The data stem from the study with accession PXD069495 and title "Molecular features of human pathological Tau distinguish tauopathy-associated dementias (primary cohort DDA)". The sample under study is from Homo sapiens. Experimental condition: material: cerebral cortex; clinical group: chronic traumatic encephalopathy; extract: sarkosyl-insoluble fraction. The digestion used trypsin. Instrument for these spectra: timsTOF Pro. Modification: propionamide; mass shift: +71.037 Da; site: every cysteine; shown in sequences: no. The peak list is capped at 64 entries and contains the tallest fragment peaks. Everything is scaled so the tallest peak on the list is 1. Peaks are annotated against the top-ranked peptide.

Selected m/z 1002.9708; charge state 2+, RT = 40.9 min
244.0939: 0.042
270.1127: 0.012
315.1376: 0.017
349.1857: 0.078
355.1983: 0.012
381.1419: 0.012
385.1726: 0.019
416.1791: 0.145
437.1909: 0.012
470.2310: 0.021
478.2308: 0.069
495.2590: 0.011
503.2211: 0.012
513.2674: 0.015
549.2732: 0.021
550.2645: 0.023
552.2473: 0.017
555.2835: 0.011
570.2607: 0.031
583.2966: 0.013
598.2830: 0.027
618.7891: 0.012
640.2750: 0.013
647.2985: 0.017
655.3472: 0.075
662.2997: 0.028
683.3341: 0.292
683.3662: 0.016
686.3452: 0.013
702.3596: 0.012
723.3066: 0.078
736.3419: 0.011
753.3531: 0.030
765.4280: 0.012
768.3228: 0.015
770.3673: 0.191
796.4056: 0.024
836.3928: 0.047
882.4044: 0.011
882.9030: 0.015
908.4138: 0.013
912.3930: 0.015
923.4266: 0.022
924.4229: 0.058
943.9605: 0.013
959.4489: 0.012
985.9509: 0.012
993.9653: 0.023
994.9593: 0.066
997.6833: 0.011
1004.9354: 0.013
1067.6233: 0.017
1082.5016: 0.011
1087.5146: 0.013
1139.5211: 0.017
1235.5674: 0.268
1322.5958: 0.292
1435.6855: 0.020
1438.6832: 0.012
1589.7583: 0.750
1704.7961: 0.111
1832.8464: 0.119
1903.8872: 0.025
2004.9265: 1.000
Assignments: {"349.1857": "y3 +SSR", "478.2308": "y4 +E", "549.2732": "y5 +A", "723.3066": "y6 +C", "836.3928": "y7 +L", "923.4266": "y8 +S", "1235.5674": "y11 +PSQ", "1322.5958": "y12 +S", "1435.6855": "y13 +I", "1589.7583": "y15 +PG", "1704.7961": "y16 +D", "1832.8464": "y17 +Q", "1903.8872": "y18 +A", "416.1791": "b4", "570.2607": "b6 +PG", "683.3341": "b7 +I", "770.3673": "b8 +S", "1082.5016": "b11 +PSQ", "908.4138": "y17-NH3++", "552.2473": "b6-H2O", "753.3531": "b8-NH3", "1438.6832": "b14-H2O", "993.9653": "precursor-H2O++", "2004.9265": "precursor", "244.0939": "int. QD", "355.1983": "int. PGIS", "513.2674": "int. PSQSL"}
Best hit: TAQDPGISPSQSLCAESSR
Estimated confidence: firm, 99%
Runners-up: none found
Mods: only the fixed ones; Chemical formula: C80H133N25O33S; Calculated monoisotopic mass: 2003.9218 Da; Mass error: +2.6 ppm; Matched intensity: 84%; Bonds covered: 13 of 18; Precursor neutral mass: 2003.927 Da; Order not fixed by the main ion series: P5-G6, P9-Q11, S17-R19